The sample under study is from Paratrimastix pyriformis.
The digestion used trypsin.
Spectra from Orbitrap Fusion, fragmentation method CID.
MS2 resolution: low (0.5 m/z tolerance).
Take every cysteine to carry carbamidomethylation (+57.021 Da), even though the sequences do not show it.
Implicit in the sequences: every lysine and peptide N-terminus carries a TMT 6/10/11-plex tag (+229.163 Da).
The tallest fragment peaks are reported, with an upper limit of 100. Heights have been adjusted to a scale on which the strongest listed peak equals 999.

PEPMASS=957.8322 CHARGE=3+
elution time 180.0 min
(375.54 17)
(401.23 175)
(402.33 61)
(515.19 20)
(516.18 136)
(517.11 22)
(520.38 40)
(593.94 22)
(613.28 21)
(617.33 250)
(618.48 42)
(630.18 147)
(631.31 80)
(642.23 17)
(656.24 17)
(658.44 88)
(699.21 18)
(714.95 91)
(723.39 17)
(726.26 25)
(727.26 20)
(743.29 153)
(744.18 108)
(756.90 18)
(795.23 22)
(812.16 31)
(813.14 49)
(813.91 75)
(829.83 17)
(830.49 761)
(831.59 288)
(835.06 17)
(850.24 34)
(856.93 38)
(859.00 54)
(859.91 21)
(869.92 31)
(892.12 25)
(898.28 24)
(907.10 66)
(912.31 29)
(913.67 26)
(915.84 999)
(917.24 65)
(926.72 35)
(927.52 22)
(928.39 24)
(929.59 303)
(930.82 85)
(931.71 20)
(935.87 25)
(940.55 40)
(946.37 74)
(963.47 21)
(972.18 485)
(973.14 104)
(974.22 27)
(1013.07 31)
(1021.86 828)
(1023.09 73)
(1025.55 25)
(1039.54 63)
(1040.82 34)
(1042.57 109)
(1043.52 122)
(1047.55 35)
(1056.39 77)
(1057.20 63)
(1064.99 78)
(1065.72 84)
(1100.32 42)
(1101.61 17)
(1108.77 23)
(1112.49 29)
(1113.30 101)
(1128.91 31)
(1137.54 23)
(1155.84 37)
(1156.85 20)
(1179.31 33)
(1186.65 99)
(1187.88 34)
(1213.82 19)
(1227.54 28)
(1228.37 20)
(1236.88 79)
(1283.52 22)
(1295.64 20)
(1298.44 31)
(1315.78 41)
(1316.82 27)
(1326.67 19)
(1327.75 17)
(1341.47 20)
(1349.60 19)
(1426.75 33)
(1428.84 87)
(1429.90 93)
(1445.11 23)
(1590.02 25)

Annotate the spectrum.
401.23,y3
630.18,y5
743.29,y6
830.49,y7
929.59,y8
1042.57,y9
1155.84,y10
917.24,y15++
617.33,b4
1039.54,b8
1186.65,b9
1315.78,b10
658.44,b10++
1428.84,b11
714.95,b11++
859.00,b13++
915.84,b14++
972.18,b15++
1021.86,b16++
613.28,y5-NH3
1025.55,y9-NH3
516.18,y4 or b3
402.33,y3 isotope
618.48,b4 isotope
631.31,y5 isotope
831.59,y7 isotope
1156.85,y10 isotope
1316.82,b10 isotope
1429.90,b11 isotope

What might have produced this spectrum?
SAQTPPDLFEICQLLVSLNDPER (0.99)